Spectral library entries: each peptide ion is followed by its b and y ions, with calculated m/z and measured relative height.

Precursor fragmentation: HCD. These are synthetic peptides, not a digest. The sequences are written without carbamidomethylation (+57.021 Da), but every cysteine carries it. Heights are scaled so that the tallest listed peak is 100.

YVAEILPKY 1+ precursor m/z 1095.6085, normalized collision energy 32
263.139 39 (b2);
310.176 29 (y2);
334.176 32 (b3);
407.229 85 (y3);
463.219 100 (b4);
520.313 24 (y4);
576.303 31 (b5);
633.397 3 (y5);
689.387 5 (b6);
762.440 2 (y6);
833.477 4 (y7)

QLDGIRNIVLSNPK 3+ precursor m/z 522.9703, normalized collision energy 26
147.113 1 (y1);
242.150 6 (b2);
244.166 18 (y2);
279.666 5 (y5^2+);
329.200 3 (y6^2+);
357.177 1 (b3);
358.208 3 (y3);
399.217 1 (b7^2+);
445.241 22 (y4);
455.759 2 (b8^2+);
505.293 3 (b9^2+);
520.814 21 (y9^2+);
558.325 96 (y5);
577.356 5 (y10^2+);
605.867 39 (y11^2+);
657.393 45 (y6);
663.380 100 (y12^2+);
683.383 1 (b6);
710.899 3 (b13^2+);
719.922 20 (y13^2+);
770.477 2 (y7);
884.520 2 (y8);
910.510 1 (b8)

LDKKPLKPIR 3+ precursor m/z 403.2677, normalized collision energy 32
175.119 24 (y1);
193.132 15 (y3^2+);
229.118 7 (b2);
288.203 7 (y2);
313.721 1 (y5^2+);
357.213 1 (b3);
362.247 22 (y6^2+);
385.256 87 (y3);
412.274 4 (b7^2+);
426.295 18 (y7^2+);
485.308 2 (b4);
490.342 12 (y8^2+);
513.351 15 (y4);
547.856 25 (y9^2+);
582.361 5 (b5);
626.435 8 (y5);
695.445 2 (b6);
723.488 100 (y6);
823.540 1 (b7);
851.583 6 (y7);
920.593 1 (b8)

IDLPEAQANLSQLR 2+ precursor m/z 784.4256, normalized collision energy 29
175.119 4 (y1);
229.118 15 (b2);
288.203 4 (y2);
342.202 5 (b3);
416.262 3 (y3);
439.255 1 (b4);
500.780 1 (y9^2+);
503.294 12 (y4);
568.298 1 (b5);
613.828 100 (y11^2+);
616.378 5 (y5);
639.335 2 (b6);
670.370 22 (y12^2+);
730.421 14 (y6);
767.393 2 (b7);
801.458 24 (y7);
838.430 1 (b8);
929.516 23 (y8);
1000.553 24 (y9);
1129.596 12 (y10);
1226.649 37 (y11);
1339.733 1 (y12);
1454.760 1 (y13)

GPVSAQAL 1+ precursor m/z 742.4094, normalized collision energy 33
132.102 37 (y1);
155.081 100 (b2);
203.139 7 (y2);
254.150 73 (b3);
331.198 29 (y3);
341.182 63 (b4);
402.235 7 (y4);
412.219 75 (b5);
489.267 5 (y5);
540.278 33 (b6);
611.315 32 (b7);
685.388 3 (y7)

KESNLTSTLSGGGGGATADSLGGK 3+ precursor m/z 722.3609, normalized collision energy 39
131.081 4 (y3^2+);
147.113 31 (y1);
173.092 26 (b3^2+);
204.134 33 (y2);
230.114 9 (b4^2+);
258.145 16 (b2);
261.156 100 (y3);
337.179 10 (b6^2+);
345.177 7 (b3);
374.240 38 (y4);
374.695 4 (y8^2+);
459.220 15 (b4);
461.272 69 (y5);
531.277 4 (b10^2+);
572.304 43 (b5);
576.299 61 (y6);
596.284 4 (y15^2+);
647.336 52 (y7);
673.352 25 (b6);
748.384 69 (y8);
760.384 14 (b7);
819.421 15 (y9);
861.431 26 (b8);
876.442 22 (y10);
933.464 21 (y11);
974.515 9 (b9);
990.485 14 (y12);
1047.506 12 (y13);
1104.528 14 (y14);
1191.560 8 (y15)

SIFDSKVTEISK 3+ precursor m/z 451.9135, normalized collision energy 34
147.113 42 (y1);
201.123 34 (b2);
234.145 63 (y2);
347.229 24 (y3);
402.745 9 (y7^2+);
446.261 42 (y8^2+);
476.271 11 (y4);
503.774 29 (y9^2+);
577.309 100 (y10^2+);
577.319 100 (y5);
633.851 1 (y11^2+);
676.388 80 (y6);
678.346 4 (b6);
804.483 14 (y7);
891.515 24 (y8);
1006.542 15 (y9)

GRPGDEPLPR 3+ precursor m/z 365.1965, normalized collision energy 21
136.589 2 (y2^2+);
175.119 7 (y1);
214.130 15 (b2);
241.658 67 (y4^2+);
242.119 3 (b5^2+);
272.172 76 (y2);
306.640 44 (b6^2+);
355.167 27 (b7^2+);
368.204 4 (b4);
385.256 20 (y3);
411.709 7 (b8^2+);
440.730 2 (y8^2+);
482.309 100 (y4);
483.231 49 (b5);
611.351 1 (y5);
612.274 53 (b6);
709.326 2 (b7)

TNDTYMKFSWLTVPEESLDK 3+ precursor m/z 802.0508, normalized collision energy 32
147.113 4 (y1);
216.098 12 (b2);
262.140 6 (y2);
331.125 6 (b3);
375.224 2 (y3);
409.201 22 (y7^2+);
432.173 4 (b4);
462.256 11 (y4);
591.298 8 (y5);
595.236 2 (b5);
720.341 7 (y6);
726.276 3 (b6);
744.845 2 (b12^2+);
817.394 100 (y7);
854.371 2 (b7);
916.462 10 (y8);
1001.440 4 (b8);
1017.510 22 (y9);
1088.472 7 (b9);
1130.594 7 (y10);
1274.551 6 (b10)

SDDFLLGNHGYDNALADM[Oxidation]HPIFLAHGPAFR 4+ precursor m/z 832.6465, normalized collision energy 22
203.066 9 (b2);
318.093 14 (b3);
342.682 16 (y6^2+);
378.201 5 (y7^2+);
465.162 18 (b4);
490.277 10 (y4);
503.931 13 (y13^3+);
542.273 9 (y14^3+);
547.299 25 (y5);
565.952 11 (y15^3+);
578.246 28 (b5);
603.647 12 (y16^3+);
613.346 22 (y11^2+);
627.326 4 (y17^3+);
665.340 9 (y18^3+);
681.875 10 (y12^2+);
684.358 13 (y6);
691.330 15 (b6);
703.683 4 (y19^3+);
724.807 10 (b13^2+);
748.351 4 (b7);
755.393 13 (y13^2+);
755.395 13 (y7);
760.326 59 (b14^2+);
777.044 16 (y21^3+);
812.906 46 (y14^2+);
822.731 9 (y22^3+);
848.425 100 (y15^2+);
852.387 9 (b16^2+);
858.397 10 (b23^3+);
860.745 12 (y23^3+);
879.752 78 (y24^3+);
904.967 45 (y16^2+);
917.447 63 (y25^3+);
927.762 16 (b25^3+);
940.485 8 (y17^2+);
946.770 8 (b26^3+);
955.141 21 (y26^3+);
997.507 6 (y18^2+);
1004.164 6 (y27^3+);
1042.506 18 (y28^3+);
1051.947 5 (b19^2+);
1055.020 6 (y19^2+);
1287.092 5 (b23^2+);
1322.610 5 (b24^2+);
1334.565 5 (b12);
1448.608 4 (b13);
1519.645 7 (b14)

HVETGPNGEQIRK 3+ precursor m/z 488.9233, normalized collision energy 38
147.113 42 (y1);
237.135 39 (b2);
303.214 14 (y2);
366.177 17 (b3);
524.246 100 (b5);
544.357 35 (y4);
730.421 61 (y6);
844.464 42 (y7)